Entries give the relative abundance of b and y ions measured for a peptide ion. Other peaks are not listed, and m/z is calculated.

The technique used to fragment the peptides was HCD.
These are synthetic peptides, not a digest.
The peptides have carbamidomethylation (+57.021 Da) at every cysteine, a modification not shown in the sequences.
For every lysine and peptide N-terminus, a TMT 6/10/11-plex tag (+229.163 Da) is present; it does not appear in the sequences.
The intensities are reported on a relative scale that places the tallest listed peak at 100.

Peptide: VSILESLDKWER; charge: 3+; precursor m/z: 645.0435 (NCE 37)
175.119 54 y1
304.162 4 y2
329.239 29 b1
416.271 21 b2
424.253 100 y4++
481.766 6 y5++
490.241 6 y3
529.355 33 b3
538.309 3 y6++
581.825 33 y7++
642.439 27 b4
702.888 8 y9++
722.445 21 b9++
759.430 6 y10++
771.481 28 b5
802.946 30 y11++
815.484 9 b10++
847.499 9 y4
858.513 13 b6
880.006 33 b11++
962.526 5 y5
971.597 3 b7
1075.610 2 y6
1086.624 24 b8
1162.642 5 y7
1291.684 6 y8
1404.768 5 y9
1604.885 3 y11

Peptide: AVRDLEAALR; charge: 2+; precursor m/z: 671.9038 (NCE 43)
175.119 100 y1
288.203 8 y2
301.207 39 b1
336.706 3 y6++
359.240 5 y3
392.748 3 b5++
400.276 24 b2
430.277 25 y4
457.269 21 b6++
492.787 9 b7++
528.306 3 b8++
556.377 8 b3
559.320 4 y5
584.848 2 b9++
671.404 13 b4
672.404 38 y6
784.488 2 b5
787.431 9 y7
913.530 15 b6
984.568 9 b7
1055.605 6 b8

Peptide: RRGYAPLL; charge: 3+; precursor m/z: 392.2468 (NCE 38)
132.102 31 y1
271.690 5 b2++
300.201 13 b3++
381.732 57 b4++
386.271 2 b1
417.251 100 b5++
465.777 36 b6++
522.319 4 b7++
762.457 3 b4
930.547 2 b6

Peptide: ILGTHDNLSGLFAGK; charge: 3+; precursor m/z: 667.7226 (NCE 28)
376.276 31 y1
433.297 89 y2
433.750 21 b6++
490.772 77 b7++
504.334 79 y3
547.314 79 b8++
590.830 47 b9++
619.341 89 b10++
651.403 100 y4
675.883 83 b11++
749.417 47 b12++
764.487 17 y5
784.935 32 b13++
821.508 42 y6
908.540 52 y7

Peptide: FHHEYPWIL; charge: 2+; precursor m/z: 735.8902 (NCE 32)
245.186 5 y2
377.239 7 b1
390.703 50 b4++
431.265 2 y3
472.235 100 b5++
514.298 28 b2
520.761 64 b6++
528.318 15 y4
613.801 46 b7++
651.356 21 b3
670.343 16 b8++
691.381 4 y5
780.399 53 b4
943.462 68 b5
1226.594 3 b7

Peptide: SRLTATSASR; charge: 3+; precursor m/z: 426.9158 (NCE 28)
175.119 100 y1
237.155 33 b2++
261.138 5 y5++
262.151 8 y2
333.188 17 y3
344.221 5 b4++
379.740 7 b5++
420.220 49 y4
430.264 6 b6++
473.780 35 b7++
481.773 5 y9++
509.298 55 b8++
521.268 64 y5
552.814 57 b9++
592.305 42 y6
693.353 29 y7
806.437 16 y8

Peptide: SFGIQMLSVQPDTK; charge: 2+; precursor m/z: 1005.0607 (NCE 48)
317.202 82 b1
376.276 27 y1
464.271 39 b2
477.323 51 y2
521.292 100 b3
592.350 4 y3
634.376 38 b4
689.403 17 y4
762.435 43 b5
893.475 11 b6
1006.559 4 b7
1093.591 1 b8

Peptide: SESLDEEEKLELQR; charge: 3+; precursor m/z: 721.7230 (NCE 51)
175.119 100 y1
303.178 15 y2
317.202 44 b1
416.262 30 y3
446.245 69 b2
533.277 71 b3
545.304 10 y4
646.361 17 b4
658.388 8 y5
753.390 3 b9++
761.388 76 b5
890.430 18 b6
1019.473 12 b7
1148.516 7 b8